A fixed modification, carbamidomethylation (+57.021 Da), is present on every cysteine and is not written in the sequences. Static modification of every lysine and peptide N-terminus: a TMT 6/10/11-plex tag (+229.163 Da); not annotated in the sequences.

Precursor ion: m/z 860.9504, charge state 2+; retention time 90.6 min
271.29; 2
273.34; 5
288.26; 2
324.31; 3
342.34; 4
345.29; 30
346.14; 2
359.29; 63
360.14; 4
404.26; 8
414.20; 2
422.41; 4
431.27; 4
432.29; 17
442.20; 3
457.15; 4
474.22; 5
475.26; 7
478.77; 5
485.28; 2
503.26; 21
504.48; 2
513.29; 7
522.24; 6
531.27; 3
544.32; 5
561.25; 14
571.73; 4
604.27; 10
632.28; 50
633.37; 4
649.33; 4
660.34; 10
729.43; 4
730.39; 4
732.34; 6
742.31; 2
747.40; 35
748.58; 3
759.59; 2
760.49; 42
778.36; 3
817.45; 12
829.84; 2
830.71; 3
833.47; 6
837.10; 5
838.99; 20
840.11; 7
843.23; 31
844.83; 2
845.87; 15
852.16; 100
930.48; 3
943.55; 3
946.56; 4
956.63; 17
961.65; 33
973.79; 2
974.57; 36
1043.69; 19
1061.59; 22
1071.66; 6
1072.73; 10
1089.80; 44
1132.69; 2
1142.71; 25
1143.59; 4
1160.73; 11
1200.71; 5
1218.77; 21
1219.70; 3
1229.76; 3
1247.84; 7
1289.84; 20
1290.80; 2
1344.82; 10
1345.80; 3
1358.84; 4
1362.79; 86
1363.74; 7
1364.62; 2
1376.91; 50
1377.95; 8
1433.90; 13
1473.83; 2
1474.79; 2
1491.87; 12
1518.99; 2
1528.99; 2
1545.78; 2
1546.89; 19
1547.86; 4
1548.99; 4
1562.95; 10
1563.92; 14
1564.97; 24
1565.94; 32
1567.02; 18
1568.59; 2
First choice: DSAEQTLSVSDALR
Match probability: 99%
Modified residues: only the fixed ones | Precursor mass error: +1.2 ppm | Share of listed intensity explained: 74%
Annotation:
271.29 → y2-NH3
288.26 → y2
342.34 → y3-NH3
345.29 → b1
359.29 → y3
360.14 → y3 isotope
404.26 → a2
432.29 → b2
474.22 → y4
485.28 → b3-H2O
503.26 → b3
544.32 → y5-NH3
561.25 → y5
632.28 → b4
633.37 → b4 isotope
660.34 → y6
729.43 → y7-H2O
747.40 → y7
748.58 → y7 isotope
760.49 → b5
833.47 → a6
852.16 → parent-H2O^2
943.55 → y9-H2O
946.56 → a7
956.63 → b7-H2O
961.65 → y9
974.57 → b7
1043.69 → b8-H2O
1061.59 → b8
1071.66 → y10-H2O
1072.73 → y10-NH3
1089.80 → y10
1132.69 → a9
1142.71 → b9-H2O
1160.73 → b9
1200.71 → y11-H2O
1218.77 → y11
1229.76 → b10-H2O
1247.84 → b10
1289.84 → y12
1290.80 → y12 isotope
1344.82 → b11-H2O
1358.84 → y13-H2O
1362.79 → b11
1363.74 → b11 isotope
1376.91 → y13
1377.95 → y13 isotope
1433.90 → b12
1546.89 → b13
1547.86 → b13 isotope

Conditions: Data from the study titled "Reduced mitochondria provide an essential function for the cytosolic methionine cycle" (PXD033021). Source species: Paratrimastix pyriformis. Experimental condition: material: cells; tmt channels: differential centrifugation subcellular fractions (LOPIT). Enzyme used for proteolysis: trypsin. Mass spectrometer: Orbitrap Fusion. Fragmentation method: CID. Expect fragment mass errors of up to 0.5 m/z.